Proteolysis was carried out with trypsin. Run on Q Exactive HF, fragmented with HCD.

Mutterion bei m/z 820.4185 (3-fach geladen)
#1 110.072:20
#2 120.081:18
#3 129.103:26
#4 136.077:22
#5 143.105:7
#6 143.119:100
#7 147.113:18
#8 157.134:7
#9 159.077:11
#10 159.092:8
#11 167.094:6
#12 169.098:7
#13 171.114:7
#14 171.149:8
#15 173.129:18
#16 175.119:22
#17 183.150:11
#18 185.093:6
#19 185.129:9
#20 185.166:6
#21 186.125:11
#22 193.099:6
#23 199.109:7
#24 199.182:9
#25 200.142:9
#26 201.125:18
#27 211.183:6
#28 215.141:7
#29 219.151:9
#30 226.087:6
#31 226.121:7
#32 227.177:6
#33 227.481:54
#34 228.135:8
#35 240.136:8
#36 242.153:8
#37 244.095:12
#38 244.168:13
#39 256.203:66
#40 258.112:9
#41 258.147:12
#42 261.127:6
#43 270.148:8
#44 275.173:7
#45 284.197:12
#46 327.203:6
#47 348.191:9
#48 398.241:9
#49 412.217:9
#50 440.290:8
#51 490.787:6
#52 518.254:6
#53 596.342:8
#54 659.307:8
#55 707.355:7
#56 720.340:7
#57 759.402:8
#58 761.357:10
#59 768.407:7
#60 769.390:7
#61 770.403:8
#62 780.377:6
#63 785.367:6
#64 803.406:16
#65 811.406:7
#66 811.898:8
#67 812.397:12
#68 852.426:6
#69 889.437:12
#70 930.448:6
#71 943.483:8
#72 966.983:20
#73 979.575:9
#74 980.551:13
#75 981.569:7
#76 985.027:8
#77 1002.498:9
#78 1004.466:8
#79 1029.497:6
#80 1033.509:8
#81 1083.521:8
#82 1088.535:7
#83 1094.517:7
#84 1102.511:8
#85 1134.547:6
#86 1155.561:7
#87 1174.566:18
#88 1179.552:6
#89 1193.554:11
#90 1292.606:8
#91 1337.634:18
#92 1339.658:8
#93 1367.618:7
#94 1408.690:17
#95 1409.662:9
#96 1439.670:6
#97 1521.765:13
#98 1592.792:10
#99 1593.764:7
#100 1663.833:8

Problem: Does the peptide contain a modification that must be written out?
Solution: Yes, carbamidomethylation on the N-terminus.

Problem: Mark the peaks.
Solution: 147.113 is y1 +K; 275.173 is y2 +Q; 518.254 is y4 +QD; 889.437 is y7 +KQD; 1004.466 is y8 +D; 1174.566 is y10 +GL; 1337.634 is y11 +Y; 1408.690 is y12 +A; 1521.765 is y13 +L; 1592.792 is y14 +A; 1663.833 is y15 +A; 966.983 is y18²⁺ +PTA; 1088.535 is y20²⁺ +NE; 171.114 is b1 +(cam)-I; 284.197 is b2 +I; 398.241 is b3 +N; 129.103 is y1-H2O; 258.147 is y2-NH3; 143.119 is a1; 256.203 is a2; 270.148 is internal PTA; 327.203 is internal AAAL; 348.191 is internal LAY; 412.217 is internal PTAAA; 136.077 is Y immonium

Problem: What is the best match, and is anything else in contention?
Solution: (cam)-IINEPTAAALAYGLDKQDQDQK, good, 85%

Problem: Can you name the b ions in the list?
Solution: b1, b2 and b3.

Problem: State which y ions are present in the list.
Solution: y1, y2, y4, y7, y8, y10, y11, y12, y13, y14, y15, y18 and y20.

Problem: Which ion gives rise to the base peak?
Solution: m/z 143.119 = a1; the first residue (I), charge 1+, minus CO.